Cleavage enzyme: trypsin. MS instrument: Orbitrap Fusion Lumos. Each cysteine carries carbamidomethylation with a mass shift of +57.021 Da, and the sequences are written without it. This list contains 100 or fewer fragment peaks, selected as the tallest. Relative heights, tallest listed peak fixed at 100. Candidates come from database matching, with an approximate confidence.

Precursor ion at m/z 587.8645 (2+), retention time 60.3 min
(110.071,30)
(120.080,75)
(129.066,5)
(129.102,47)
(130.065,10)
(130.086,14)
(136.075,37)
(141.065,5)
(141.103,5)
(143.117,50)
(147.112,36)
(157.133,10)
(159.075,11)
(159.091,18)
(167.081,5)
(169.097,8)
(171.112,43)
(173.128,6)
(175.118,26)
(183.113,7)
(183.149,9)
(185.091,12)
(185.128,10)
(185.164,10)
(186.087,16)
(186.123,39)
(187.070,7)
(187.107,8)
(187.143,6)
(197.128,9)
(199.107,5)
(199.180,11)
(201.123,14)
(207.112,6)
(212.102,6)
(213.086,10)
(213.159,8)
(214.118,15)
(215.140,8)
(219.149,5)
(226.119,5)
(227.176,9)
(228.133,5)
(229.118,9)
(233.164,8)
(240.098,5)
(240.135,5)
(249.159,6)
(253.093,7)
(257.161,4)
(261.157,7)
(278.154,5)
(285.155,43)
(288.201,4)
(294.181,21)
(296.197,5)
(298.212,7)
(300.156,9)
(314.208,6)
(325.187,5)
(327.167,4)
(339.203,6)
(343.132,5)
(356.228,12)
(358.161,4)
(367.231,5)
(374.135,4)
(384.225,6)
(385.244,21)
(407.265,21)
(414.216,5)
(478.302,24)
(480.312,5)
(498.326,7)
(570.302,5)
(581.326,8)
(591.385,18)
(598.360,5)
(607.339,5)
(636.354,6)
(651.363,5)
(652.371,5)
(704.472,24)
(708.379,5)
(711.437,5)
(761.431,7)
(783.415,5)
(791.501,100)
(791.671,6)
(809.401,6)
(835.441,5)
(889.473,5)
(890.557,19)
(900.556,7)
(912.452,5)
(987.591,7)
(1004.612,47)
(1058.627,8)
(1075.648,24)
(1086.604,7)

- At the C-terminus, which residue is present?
  The residue is lysine (K).

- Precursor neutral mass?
  1173.714 Da; that is (m/z − 1.00728) times 2.

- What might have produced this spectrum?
  VANVSLLALFK
Reliability: almost certain, 99%

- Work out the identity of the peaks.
  791.501	y7
120.080	imm(F)
143.117	a2
129.102	y1-H2O
1004.612	y9
171.112	b2
285.155	b3
186.123	int. NV-CO
147.112	y1
704.472	y6
1075.648	y10
478.302	y4
294.181	y2
385.244	int. SLLA
407.265	y3
591.385	y5
186.087	int. AN
214.118	int. NV
201.123	int. SL
130.086	y1-NH3
356.228	a4
199.180	int. LL-CO
157.133	int. LA-CO
185.128	int. LA
227.176	int. LL
187.107	int. VS
1058.627	y10-NH3
233.164	int. LF-CO
169.097	int. VS-H2O
298.212	int. LLA
261.157	int. LF
987.591	y9-NH3
183.113	int. SL-H2O
314.208	int. SLL
384.225	b4
173.128	int. SL-CO
296.197	y5^2
257.161	a3

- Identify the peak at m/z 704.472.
  m/z 704.472 corresponds to y6, i.e. the last 6 residues (LLALFK), charge 1+.

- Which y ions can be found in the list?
  y1, y2, y3, y4, y5, y6, y7, y9 and y10.

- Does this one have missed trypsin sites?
  None present.

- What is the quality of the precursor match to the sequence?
  Error in ppm: +2.0 (calculated m/z 587.8633).